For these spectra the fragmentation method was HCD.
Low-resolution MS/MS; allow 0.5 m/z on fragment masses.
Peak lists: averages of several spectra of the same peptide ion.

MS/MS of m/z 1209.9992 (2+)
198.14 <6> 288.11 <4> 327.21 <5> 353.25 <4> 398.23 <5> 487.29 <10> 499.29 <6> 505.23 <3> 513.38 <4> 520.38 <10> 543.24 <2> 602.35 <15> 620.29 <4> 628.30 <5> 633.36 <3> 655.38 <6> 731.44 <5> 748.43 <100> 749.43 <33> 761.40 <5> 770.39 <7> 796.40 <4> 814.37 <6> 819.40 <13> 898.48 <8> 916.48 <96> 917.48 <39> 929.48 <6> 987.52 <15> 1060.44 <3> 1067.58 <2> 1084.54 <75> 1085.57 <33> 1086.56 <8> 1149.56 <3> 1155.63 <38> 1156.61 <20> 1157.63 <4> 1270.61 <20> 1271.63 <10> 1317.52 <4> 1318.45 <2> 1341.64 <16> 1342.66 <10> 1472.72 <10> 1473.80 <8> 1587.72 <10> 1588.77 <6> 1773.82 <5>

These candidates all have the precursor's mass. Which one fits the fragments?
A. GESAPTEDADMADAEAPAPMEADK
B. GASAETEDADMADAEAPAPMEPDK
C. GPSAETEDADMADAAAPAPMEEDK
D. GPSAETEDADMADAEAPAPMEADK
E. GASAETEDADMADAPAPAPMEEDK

Candidate E, GASAETEDADMADAPAPAPMEEDK.

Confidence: very strong
Annotation:
  198.14 b3-H2O
  398.23 b5-H2O
  499.29 b6-H2O
  520.38 y4
  628.30 b7-H2O
  633.36 y5-H2O
  731.44 y6-NH3
  748.43 y6
  749.43 y6 isotope
  761.40 b8
  814.37 b9-H2O
  819.40 y7
  898.48 y8-H2O
  916.48 y8
  917.48 y8 isotope
  929.48 b10-H2O
  987.52 y9
  1060.44 b11-H2O
  1067.58 y10-NH3
  1084.54 y10
  1085.57 y10 isotope
  1149.56 b12
  1155.63 y11
  1156.61 y11 isotope
  1270.61 y12
  1271.63 y12 isotope
  1317.52 b14-H2O
  1318.45 b14-H2O isotope
  1341.64 y13
  1342.66 y13 isotope
  1472.72 y14
  1473.80 y14 isotope
  1587.72 y15
  1588.77 y15 isotope
  1773.82 y17